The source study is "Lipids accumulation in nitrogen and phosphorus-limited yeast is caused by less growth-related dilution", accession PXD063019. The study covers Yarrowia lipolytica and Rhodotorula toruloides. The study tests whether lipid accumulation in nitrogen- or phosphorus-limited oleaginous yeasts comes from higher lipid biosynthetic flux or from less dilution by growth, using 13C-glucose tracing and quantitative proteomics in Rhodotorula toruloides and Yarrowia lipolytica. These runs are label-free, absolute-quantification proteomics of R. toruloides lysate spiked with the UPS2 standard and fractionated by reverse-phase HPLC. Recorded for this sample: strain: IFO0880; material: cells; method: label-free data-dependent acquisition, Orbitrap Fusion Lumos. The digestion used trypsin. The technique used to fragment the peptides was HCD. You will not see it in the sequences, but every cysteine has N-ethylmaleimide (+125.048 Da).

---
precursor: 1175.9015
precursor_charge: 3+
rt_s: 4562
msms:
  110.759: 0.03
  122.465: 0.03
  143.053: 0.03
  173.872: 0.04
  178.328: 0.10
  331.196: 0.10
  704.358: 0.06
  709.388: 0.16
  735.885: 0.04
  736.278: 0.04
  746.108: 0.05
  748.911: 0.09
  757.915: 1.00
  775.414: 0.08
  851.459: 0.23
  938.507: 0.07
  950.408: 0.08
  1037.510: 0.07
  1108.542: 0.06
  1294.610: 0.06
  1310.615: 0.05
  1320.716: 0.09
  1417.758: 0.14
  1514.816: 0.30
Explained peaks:
  331.196 y3 +PSK
  851.459 y9
  938.507 y10 +S
  1320.716 y14
  1417.758 y15 +P
  709.388 y15(2+)
  1514.816 y16 +P
  757.915 y16(2+)
  775.414 b7
  1037.510 b9 +FD
  1108.542 b10 +A
  1294.610 b12 +GE
  748.911 y16-H2O(2+)
Interpretation: TRFDALAFDAGESSGDEELPPPATLSPPGPATPSK, probability 90%
Mods: none | Bonds covered: 10 of 34 | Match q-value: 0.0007 | From protein: Phosphatidate cytidylyltransferase (FGENESH: predicted gene_3.119, A0A0K3CAZ9) | Position in protein: 18-52 | Observed mass: 3524.683 Da | Order not fixed by the main ion series: T1-A7, F8-D9, G11-E12, S13-L19, P22-L25, P27-T32, P33-K35